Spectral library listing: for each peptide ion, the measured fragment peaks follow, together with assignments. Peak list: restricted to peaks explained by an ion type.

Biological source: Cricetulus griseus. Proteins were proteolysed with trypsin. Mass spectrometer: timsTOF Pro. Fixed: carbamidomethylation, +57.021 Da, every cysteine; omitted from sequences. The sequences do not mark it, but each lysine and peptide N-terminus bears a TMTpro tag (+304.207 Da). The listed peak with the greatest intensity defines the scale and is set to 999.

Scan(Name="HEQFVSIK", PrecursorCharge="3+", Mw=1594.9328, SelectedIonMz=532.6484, peakList=[
    (110.07, 999, "H immonium"),
    (286.17, 42, "b2++"),
    (305.21, 114, "tag ion"),
    (414.28, 445, "a1"),
    (442.28, 248, "b1"),
    (543.33, 117, "a2"),
    (564.40, 104, "y2"),
    (571.32, 360, "b2"),
    (651.43, 38, "y3"),
    (671.38, 59, "a3"),
    (699.38, 402, "b3"),
    (750.49, 38, "y4"),
    (846.44, 104, "b4")
])
Estimated confidence: 98%